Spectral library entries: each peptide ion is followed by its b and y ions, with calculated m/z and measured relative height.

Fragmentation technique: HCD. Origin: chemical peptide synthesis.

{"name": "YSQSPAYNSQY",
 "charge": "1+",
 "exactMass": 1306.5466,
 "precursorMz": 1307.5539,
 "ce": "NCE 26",
 "mz": [310.14, 379.16, 397.17, 466.19, 511.21, 563.25, 634.28, 674.28, 797.35, 842.37, 911.39, 929.40, 998.42, 1057.46, 1126.48, 1144.49],
 "intensity": [20, 20, 20, 70, 30, 30, 150, 100, 290, 1000, 210, 270, 140, 80, 190, 30],
 "ann": ["y2", "b3", "y3", "b4", "y4", "b5", "b6", "y5", "b7", "y7", "b8", "y8", "b9", "y9", "b10", "y10"]}

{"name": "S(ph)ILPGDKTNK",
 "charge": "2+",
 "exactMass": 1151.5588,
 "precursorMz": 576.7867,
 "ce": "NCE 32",
 "mz": [147.11, 261.16, 281.09, 362.20, 380.20, 394.17, 436.75, 490.30, 605.33, 662.35, 759.40, 872.48],
 "intensity": [30, 20, 220, 40, 410, 70, 120, 50, 10, 80, 1000, 90],
 "ann": ["y1", "y2", "b2", "y3", "y7(2+)", "b3", "y8(2+)", "y4", "y5", "y6", "y7", "y8"]}

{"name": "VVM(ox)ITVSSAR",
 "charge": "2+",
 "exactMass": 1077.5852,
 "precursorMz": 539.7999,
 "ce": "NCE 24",
 "mz": [175.12, 199.14, 246.16, 333.19, 346.18, 420.22, 440.73, 459.26, 490.27, 519.29, 560.31, 620.34, 659.38, 733.42, 746.41, 880.46, 979.52],
 "intensity": [20, 380, 20, 70, 700, 300, 1000, 120, 350, 320, 90, 770, 20, 620, 10, 660, 20],
 "ann": ["y1", "b2", "y2", "y3", "b3", "y4", "y8(2+)", "b4", "y9(2+)", "y5", "b5", "y6", "b6", "y7", "b7", "y8", "y9"]}

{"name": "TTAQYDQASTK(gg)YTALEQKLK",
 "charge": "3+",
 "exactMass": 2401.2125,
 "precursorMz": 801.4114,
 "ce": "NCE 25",
 "mz": [147.11, 203.10, 402.20, 565.26, 718.91, 762.43, 797.94, 829.51, 861.97, 919.49, 930.56, 1001.02, 1065.05, 1093.63, 1100.57, 1128.56, 1151.09],
 "intensity": [40, 350, 220, 90, 70, 110, 150, 90, 150, 670, 140, 970, 470, 180, 1000, 90, 70],
 "ann": ["y1", "b2", "b4", "b5", "y11(2+)", "y12(2+)", "y13(2+)", "y7", "y14(2+)", "y15(2+)", "y8", "y16(2+)", "y17(2+)", "y9", "y18(2+)", "b19(2+)", "y19(2+)"]}

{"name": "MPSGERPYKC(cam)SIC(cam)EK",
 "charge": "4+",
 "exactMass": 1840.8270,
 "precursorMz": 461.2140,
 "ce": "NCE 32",
 "mz": [147.11, 276.16, 398.67, 436.19, 462.72, 509.57, 538.59, 549.27, 570.94, 592.78, 636.30, 670.83, 735.35, 755.35, 763.86, 783.85, 796.33, 807.37, 924.43, 1184.54],
 "intensity": [170, 60, 50, 200, 10, 60, 240, 50, 850, 40, 120, 50, 40, 40, 390, 10, 130, 1000, 20, 20],
 "ann": ["y1", "y2", "y6(2+)", "y3", "y7(2+)", "y12(3+)", "y13(3+)", "y4", "y14(3+)", "y9(2+)", "y5", "y10(2+)", "y11(2+)", "b7", "y12(2+)", "b13(2+)", "y6", "y13(2+)", "y7", "y9"]}

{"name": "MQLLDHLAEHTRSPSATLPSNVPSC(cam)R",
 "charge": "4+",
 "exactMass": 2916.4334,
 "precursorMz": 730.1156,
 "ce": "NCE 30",
 "mz": [175.12, 260.11, 260.12, 373.19, 422.18, 458.72, 515.26, 519.23, 601.30, 618.30, 630.32, 645.32, 668.01, 693.35, 723.37, 732.35, 738.36, 767.39, 800.41, 815.41, 819.38, 851.44, 865.44, 894.45, 916.43, 944.97, 1001.51, 1051.52, 1150.58],
 "intensity": [40, 100, 70, 70, 40, 320, 10, 1000, 40, 110, 70, 10, 10, 20, 20, 180, 50, 40, 20, 20, 210, 50, 20, 120, 570, 260, 350, 50, 70],
 "ann": ["y1", "b2", "y4(2+)", "b3", "y3", "y8(2+)", "y9(2+)", "y4", "b5", "y5", "b17(3+)", "b11(2+)", "b18(3+)", "y13(2+)", "b12(2+)", "y6", "b6", "b21(3+)", "b22(3+)", "b14(2+)", "y7", "b7", "y16(2+)", "b16(2+)", "y8", "b17(2+)", "b18(2+)", "b9", "b21(2+)"]}